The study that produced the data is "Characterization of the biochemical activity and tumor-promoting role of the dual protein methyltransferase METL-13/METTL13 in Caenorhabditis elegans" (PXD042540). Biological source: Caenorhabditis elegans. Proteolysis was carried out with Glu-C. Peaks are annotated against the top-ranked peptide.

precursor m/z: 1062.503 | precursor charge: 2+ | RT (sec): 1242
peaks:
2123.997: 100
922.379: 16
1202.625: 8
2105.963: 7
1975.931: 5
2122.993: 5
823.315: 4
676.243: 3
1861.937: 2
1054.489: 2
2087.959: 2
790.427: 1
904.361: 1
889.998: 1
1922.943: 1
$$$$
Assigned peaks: 790.427 y7 | 1202.625 y11 | 676.243 b6 | 823.315 b7 | 922.379 b8 | 904.361 b8-H2O | 2123.997 parent
Sequence: DSQTDEFVPDSLSSKILNE (weak, 60%)